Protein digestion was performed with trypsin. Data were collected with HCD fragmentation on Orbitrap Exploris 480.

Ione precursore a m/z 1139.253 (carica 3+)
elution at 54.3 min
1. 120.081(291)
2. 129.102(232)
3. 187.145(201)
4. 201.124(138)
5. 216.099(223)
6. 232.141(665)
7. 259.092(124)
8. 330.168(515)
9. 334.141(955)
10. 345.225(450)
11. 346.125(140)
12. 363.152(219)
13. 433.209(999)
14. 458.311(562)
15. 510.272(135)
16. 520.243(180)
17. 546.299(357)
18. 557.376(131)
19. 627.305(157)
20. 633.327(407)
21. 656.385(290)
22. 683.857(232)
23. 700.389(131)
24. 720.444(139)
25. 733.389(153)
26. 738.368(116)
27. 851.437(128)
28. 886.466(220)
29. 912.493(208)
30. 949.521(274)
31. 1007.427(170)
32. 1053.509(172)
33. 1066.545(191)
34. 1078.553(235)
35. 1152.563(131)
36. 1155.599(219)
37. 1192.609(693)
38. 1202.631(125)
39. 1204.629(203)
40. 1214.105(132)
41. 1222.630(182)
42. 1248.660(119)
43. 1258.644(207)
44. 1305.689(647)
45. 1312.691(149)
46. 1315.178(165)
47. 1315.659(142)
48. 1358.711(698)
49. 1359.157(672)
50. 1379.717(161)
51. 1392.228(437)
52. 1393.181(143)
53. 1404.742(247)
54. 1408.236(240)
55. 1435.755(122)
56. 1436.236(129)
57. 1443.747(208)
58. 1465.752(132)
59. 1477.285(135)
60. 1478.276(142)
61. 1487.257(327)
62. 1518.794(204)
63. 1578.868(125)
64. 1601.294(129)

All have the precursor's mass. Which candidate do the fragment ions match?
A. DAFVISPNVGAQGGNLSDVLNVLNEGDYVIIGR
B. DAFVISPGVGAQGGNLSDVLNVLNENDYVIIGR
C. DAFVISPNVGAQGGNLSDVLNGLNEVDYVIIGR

Selected: B, DAFVISPGVGAQGGNLSDVLNVLNENDYVIIGR. Number of matched b and y ions: 12 for A, 19 for B and 11 for C.

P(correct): 99%
Matched peaks: b4 (433.209), b3 (334.141), y10 (1192.609), y2 (232.141), y11 (1305.689), y4 (458.311), y3 (345.225), y27(2+) (1392.228), b6 (633.327), b5 (546.299), immonium F (120.081), y8 (949.521), y12 (1404.742), y9 (1078.553), b9 (886.466), y13 (1518.794), y25(2+) (1315.178), y6 (720.444), internal IS (201.124), internal PGVGAQ (510.272), b16-H2O (1465.752), y5 (557.376), y28(2+) (1435.755)